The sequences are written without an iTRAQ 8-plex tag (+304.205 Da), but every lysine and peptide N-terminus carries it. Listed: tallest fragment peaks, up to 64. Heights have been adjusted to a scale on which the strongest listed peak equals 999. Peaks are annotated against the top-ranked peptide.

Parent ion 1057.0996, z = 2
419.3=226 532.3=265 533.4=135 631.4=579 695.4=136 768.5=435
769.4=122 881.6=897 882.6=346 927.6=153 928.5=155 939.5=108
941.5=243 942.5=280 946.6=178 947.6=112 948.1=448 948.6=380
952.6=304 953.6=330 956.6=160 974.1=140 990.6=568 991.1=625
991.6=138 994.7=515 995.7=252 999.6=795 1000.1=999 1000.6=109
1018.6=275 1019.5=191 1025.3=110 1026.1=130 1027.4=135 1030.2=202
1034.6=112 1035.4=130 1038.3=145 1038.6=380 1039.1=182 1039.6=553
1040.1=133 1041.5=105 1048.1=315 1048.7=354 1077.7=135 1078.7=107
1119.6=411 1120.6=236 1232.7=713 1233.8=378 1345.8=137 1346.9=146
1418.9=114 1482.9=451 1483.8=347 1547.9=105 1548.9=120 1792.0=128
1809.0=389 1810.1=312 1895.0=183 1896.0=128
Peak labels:
419.3 b1
532.3 b2
631.4 b3
695.4 y3
768.5 b4
769.4 b4+i
881.6 b5 or y5
990.6 b12(2+)
994.7 b6
995.7 b6+i
1018.6 y6
1019.5 y6+i
1048.1 parent-H2O(2+)
1077.7 b7-H2O
1119.6 y7
1120.6 y7+i
1232.7 y8 or b8
1345.8 y9
1418.9 b10
1482.9 y10
1483.8 y10+i
1547.9 b11
1548.9 b11+i
Candidates:
#1 NLVHIITHGEEKD	0.99
Modifications: only the fixed ones
Calculated monoisotopic mass: 2112.1789 Da
Mass error: +2.7 ppm
Matched intensity: 42%
Backbone bonds with an ion: 9 of 12
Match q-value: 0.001
Measured neutral mass: 2112.185 Da
Order not fixed by the main ion series: H8-E10

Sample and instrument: In terms of species, the sample is from Rattus norvegicus. Anti-Flag magnetic bead IP, acidic elution, trypsin digestion, iTRAQ 6-plex labelling, pooled, C18 desalting and high-pH reversed-phase fractionation; nano-LC C18 on Orbitrap Fusion with SPS-MS3 quantification. Conditions of this sample: strain: Sprague Dawley; material: primary neonatal cardiomyocytes; treatment: anti-Flag immunoprecipitation; medium: DMEM/F12 with 10% fetal bovine serum; mixed conditions: 3 Flag-MEF2A transfected and 3 non-transfected control IPs. The sample was digested using trypsin. Instrument = Orbitrap Fusion; fragmentation = CID. Fragments were measured at unit resolution, so match them within 0.5 m/z.